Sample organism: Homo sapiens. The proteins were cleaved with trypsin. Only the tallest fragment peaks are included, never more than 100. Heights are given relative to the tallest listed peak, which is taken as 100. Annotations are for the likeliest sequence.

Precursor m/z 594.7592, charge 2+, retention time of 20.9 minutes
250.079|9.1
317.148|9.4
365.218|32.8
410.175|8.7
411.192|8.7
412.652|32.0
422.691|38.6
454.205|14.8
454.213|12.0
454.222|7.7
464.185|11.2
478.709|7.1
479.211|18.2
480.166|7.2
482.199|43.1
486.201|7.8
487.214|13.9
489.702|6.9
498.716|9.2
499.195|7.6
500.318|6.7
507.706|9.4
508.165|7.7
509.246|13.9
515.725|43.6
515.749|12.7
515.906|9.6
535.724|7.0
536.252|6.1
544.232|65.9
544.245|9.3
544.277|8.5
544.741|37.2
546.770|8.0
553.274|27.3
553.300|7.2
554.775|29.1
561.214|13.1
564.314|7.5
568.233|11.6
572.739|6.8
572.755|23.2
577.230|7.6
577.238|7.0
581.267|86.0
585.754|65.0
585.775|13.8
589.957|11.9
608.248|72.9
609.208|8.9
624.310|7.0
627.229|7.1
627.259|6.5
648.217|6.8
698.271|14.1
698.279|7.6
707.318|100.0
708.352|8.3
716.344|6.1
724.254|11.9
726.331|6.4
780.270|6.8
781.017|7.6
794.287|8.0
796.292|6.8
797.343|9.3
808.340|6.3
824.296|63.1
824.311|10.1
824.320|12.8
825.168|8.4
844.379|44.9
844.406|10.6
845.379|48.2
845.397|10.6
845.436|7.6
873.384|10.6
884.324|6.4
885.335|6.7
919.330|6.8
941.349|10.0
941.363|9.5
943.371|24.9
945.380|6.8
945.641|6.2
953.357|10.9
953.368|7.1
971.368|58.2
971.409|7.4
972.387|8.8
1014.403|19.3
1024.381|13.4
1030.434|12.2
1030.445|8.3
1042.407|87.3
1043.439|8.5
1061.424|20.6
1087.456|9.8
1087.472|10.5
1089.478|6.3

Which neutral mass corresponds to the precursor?
Result 1187.504 Da; calc: (m/z − 1.00728) × 2.

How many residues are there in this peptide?
Residue count: 10.

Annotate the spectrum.
365.218  y3
608.248  y4
707.318  y5
844.379  y6
422.691  y6 2+
487.214  y7 2+
1030.445  y8
515.725  y8 2+
1087.456  y9
544.232  y9 2+
482.199  b5
581.267  b6
824.296  b7
412.652  b7 2+
971.368  b8
1042.407  b9
535.724  y9-NH3 2+
464.185  b5-H2O
953.357  b8-H2O
1024.381  b9-H2O
454.205  a5
553.274  a6
943.371  a8
1014.403  a9
585.754  parent-H2O 2+
480.166  HVY(ph) internal
561.214  VY(ph)FA internal
609.208  EHVY(ph) internal
627.229  HVY(ph)F internal
845.379  y6 13C

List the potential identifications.
TGGEHVY(ph)FAK (confidence 0.99)